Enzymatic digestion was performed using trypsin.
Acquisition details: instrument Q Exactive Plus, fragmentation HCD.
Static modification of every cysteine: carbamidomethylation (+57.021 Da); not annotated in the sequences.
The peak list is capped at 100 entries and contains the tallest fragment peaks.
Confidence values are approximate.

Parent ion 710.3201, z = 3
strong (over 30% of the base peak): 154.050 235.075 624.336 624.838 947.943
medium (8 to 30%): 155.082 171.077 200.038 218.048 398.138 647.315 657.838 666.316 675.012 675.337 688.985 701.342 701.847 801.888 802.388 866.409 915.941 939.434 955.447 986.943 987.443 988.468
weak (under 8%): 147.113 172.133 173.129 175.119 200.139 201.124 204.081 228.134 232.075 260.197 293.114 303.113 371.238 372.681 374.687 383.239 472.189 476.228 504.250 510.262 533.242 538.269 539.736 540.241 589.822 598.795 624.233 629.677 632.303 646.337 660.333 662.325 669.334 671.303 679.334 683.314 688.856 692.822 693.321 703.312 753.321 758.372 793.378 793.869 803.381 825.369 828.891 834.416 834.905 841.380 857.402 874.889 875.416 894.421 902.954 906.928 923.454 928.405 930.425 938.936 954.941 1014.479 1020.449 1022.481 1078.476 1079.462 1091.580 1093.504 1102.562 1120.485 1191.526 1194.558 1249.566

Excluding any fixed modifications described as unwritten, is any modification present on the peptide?
Yes, report oxidation on M2 and oxidation on M11.

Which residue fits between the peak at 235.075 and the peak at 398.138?
The separation is 163.063, consistent with tyrosine (Y) at residue mass 163.063.

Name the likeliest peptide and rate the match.
SM(ox)YESLAHTAM(ox)NTYNHVK (prob. 0.99)

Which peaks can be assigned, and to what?
ion	m/z
y16++	947.94
b2	235.08
y15++	866.41
b2-CH4SO	171.08
y14++ M+1	802.39
y16-NH3++	939.43
y16-CH4SO++	915.94
y14++	801.89
prec-CH4SO+++	688.99
y11++	666.32
b3	398.14
y1	147.11
y16-H2O++	938.94
y13++	758.37
y15-H2O++	857.40
y8	1022.48
y14-NH3++	793.38
y10	1194.56
y9	1093.50
y3	383.24
y15-CH4SO++	834.42
y12-NH3++	693.32
y12-H2O++	692.82

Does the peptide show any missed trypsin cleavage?
The peptide contains none.